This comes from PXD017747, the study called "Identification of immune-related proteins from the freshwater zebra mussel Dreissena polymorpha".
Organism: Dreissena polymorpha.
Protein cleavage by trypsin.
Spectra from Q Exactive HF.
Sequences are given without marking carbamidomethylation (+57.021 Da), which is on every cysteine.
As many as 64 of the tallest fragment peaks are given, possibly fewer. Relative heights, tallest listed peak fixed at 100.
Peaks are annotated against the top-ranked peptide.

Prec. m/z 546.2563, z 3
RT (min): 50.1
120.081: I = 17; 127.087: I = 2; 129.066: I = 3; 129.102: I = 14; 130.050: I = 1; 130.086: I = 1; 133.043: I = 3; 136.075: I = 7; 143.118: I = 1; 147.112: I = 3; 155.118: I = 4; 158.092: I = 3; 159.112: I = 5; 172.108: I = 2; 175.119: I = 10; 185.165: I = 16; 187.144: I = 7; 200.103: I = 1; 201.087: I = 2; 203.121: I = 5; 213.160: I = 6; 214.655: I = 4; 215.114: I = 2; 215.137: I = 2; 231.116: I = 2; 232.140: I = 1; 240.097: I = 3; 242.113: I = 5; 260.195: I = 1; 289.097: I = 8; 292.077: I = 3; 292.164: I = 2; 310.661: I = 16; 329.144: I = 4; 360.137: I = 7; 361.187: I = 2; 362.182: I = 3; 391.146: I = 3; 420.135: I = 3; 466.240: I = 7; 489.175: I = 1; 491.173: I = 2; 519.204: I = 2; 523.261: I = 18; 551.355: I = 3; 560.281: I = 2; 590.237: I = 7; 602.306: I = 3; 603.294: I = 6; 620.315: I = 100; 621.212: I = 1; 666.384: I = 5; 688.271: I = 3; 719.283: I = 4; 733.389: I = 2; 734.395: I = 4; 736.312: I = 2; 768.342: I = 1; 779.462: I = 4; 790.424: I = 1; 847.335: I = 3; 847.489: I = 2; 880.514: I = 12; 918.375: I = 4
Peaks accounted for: y6+ = 620.315, y5+ = 523.261, imm(F) = 120.081, y6++ = 310.661, y1+ = 175.119, internal CQ = 289.097, y4+ = 466.240, b5+ = 590.237, y6-NH3+ = 603.294, internal PGS = 242.113, a2+ = 203.121, b6+ = 719.283, b8+ = 918.375, internal QAE = 329.144, y1-NH3+ = 158.092, b3+ = 391.146, imm(C(cam)) = 133.043, y3-NH3+ = 362.182, internal MCQ = 420.135, b7+ = 847.335, y6-H2O+ = 602.306, internal MC = 292.077, b2+ = 231.116, y2-NH3+ = 215.114, b4+ = 519.204, internal QA-CO = 172.108, internal AE = 201.087, internal MCQA = 491.173, internal CQAE = 489.175, internal QA = 200.103, y2+ = 232.140, y8+ = 790.424
Suggested sequence: VMCQAEQAVPGSFGR
Probability correct: 0.99
Competing matches: none
Modifications: only the fixed ones
Theoretical neutral mass: 1635.7497 Da
Precursor mass error: -1.6 ppm
Explained intensity: 65%
Backbone bonds with an ion: 12 of 14
From protein: NTR domain-containing protein (DPMN_172131, A0A9D4E2J1)
Precursor neutral mass: 1635.747 Da
Order taken from the database: V1-M2, S12-F13